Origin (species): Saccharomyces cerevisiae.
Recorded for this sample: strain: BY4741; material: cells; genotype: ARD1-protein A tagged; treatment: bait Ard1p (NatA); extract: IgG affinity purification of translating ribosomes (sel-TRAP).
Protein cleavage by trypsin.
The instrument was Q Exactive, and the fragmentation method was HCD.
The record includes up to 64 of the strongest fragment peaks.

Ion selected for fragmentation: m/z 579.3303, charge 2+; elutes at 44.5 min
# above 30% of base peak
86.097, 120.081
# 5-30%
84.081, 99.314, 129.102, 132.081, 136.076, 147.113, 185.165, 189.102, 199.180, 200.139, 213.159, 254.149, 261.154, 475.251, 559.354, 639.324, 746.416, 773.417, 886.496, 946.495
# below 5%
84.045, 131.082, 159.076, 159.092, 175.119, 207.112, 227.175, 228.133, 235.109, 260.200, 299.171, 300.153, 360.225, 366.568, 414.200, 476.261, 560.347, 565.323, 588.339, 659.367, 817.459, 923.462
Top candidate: ASLLNAIDVNK
Certainty: secure
Formula: C50H88N14O17 | Cleavages seen: 9 of 10 | Taxon: Saccharomyces cerevisiae | Neutral mass: 1156.646 Da
Fragment matches:
147.113 y1
261.154 y2
360.225 y3
475.251 y4
588.339 y5
659.367 y6
773.417 y7
886.496 y8
159.076 b2
129.102 y1-H2O
254.149 b3-H2O
131.082 a2
199.180 int(LL-CO)
200.139 int(LN-CO)
227.175 int(LL)
228.133 int(LN)
299.171 int(LNA)
300.153 int(AID)
414.200 int(NAID)
84.081 Imm-K-NH3
86.097 Imm-L/I